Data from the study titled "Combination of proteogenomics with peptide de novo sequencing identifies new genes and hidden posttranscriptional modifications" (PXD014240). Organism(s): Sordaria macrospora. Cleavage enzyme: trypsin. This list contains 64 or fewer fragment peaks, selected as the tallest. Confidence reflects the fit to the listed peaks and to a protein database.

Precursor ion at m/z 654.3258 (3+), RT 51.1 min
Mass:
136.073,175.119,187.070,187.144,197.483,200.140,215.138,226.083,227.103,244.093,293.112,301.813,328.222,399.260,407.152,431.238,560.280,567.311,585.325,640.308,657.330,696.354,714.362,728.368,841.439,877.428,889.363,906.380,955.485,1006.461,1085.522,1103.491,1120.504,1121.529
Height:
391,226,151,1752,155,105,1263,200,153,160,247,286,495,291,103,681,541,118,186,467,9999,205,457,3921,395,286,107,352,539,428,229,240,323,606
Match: TLLAGEEYENIAPEQQR
Probability correct: 99%
Molecular formula: C84H133N23O31; Explained intensity: 93%; Bond coverage: 13 of 16; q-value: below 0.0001; Protein: Deubiquitination-protection protein dph1 (SMACR_00410, A0A8S8ZWH7); Position in protein: 40-56; Species: Sordaria macrospora
Annotated peaks: 136.073 Y immonium; 175.119 y_1+; 187.070 internal GE; 187.144 a_2+; 215.138 b_2+; 226.083 internal EN-H2O; 227.103 internal PE; 244.093 internal EN; 293.112 internal EY; 328.222 b_3+; 399.260 b_4+; 407.152 internal YEN; 431.238 y_3+; 560.280 y_4+; 567.311 b_6-H2O+; 585.325 b_6+; 640.308 y_5-NH3+; 657.330 y_5+; 696.354 b_7-H2O+; 714.362 b_7+; 728.368 y_6+; 841.439 y_7+; 877.428 b_8+; 955.485 y_8+; 1006.461 b_9+; 1103.491 b_10-NH3+; 1120.504 b_10+